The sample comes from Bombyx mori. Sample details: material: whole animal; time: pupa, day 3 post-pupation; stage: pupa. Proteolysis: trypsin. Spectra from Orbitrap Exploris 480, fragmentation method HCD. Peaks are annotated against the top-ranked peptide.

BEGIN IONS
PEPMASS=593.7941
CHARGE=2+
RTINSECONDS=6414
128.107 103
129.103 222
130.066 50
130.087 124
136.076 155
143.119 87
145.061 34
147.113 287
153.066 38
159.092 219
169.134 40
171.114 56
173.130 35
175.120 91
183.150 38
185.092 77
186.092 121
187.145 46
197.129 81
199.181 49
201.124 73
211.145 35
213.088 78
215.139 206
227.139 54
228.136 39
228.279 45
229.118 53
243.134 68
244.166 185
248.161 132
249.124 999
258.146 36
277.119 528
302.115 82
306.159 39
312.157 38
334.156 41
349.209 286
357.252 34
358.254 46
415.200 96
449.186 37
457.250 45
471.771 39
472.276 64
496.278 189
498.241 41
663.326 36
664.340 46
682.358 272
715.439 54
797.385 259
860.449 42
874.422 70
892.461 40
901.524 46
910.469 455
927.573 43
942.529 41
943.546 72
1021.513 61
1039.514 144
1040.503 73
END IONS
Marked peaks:
147.113  y1 +K
248.161  y2 +T
349.209  y3 +T
496.278  y4 +F
682.358  y5 +W
797.385  y6 +D
910.469  y7 +L
1039.514  y8 +E
277.119  b2 +FE
129.103  y1-H2O
130.087  y1-NH3
892.461  y7-H2O
249.124  a2
201.124  internal LD-CO
215.139  internal EL-CO
229.118  internal LD
243.134  internal EL
302.115  internal DW
306.159  internal WF-CO
334.156  internal WF
415.200  internal LDW
449.186  internal DWF
159.092  immonium W
Call: FELDWFTTK (99%)
Mods: none | Molecular formula: C58H79N11O16 | Monoisotopic mass: 1185.5706 Da | Cleavages seen: 8 of 8 | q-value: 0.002 | Order not shown by the fragments: none